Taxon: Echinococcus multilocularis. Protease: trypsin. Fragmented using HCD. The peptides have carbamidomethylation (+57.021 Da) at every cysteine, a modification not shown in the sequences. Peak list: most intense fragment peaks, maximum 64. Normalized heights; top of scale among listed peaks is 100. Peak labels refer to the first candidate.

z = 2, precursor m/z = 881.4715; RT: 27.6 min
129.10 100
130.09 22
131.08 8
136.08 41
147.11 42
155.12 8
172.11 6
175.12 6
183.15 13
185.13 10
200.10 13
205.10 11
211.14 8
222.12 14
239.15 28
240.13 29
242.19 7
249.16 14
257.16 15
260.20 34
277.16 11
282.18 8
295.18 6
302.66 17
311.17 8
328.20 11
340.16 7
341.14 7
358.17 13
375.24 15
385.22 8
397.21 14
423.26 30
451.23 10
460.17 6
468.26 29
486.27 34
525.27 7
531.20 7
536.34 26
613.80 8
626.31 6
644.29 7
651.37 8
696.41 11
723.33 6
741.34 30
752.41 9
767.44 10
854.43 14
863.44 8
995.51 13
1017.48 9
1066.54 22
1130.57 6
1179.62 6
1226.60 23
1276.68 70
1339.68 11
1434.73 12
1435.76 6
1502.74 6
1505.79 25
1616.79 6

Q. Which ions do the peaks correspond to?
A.
- 129.10: y1-H2O
- 130.09: y1-NH3
- 136.08: imm(Y)
- 147.11: y1
- 172.11: int. QA-CO
- 183.15: int. PL-CO
- 185.13: int. LA
- 200.10: int. QA
- 211.14: int. PL
- 239.15: b2-H2O
- 240.13: b2-NH3
- 242.19: y2-H2O
- 249.16: int. IY-CO
- 257.16: b2
- 260.20: y2
- 277.16: int. IY
- 282.18: int. PLA
- 311.17: b3-NH3
- 328.20: b3
- 358.17: int. QAGT
- 385.22: b4
- 397.21: int. PLAD
- 423.26: y3
- 460.17: int. DQTD
- 468.26: b5-H2O
- 486.27: b5
- 525.27: y9-NH3(2+)
- 536.34: y4
- 613.80: b12(2+)
- 626.31: int. PLADQT
- 651.37: y5
- 696.41: b7
- 752.41: y6
- 767.44: b8
- 863.44: y7-NH3
- 995.51: y8
- 1066.54: y9
- 1179.62: y10
- 1226.60: b12
- 1276.68: y11
- 1339.68: b13
- 1434.73: y13
- 1502.74: b14
- 1505.79: y14

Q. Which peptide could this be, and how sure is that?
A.
  KQAGTPLADQTDIYLK [0.99]

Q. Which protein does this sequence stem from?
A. 14-3-3 protein homolog 2 (Q8MM75), residues 81 to 96 (other genes whose proteins hold it: 2).

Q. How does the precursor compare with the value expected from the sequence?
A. Theory gives m/z 881.4727; the error is then -1.4 ppm.

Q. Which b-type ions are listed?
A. b2, b3, b4, b5, b7, b8, b12, b13 and b14.

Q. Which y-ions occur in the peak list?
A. y1, y2, y3, y4, y5, y6, y8, y9, y10, y11, y13 and y14.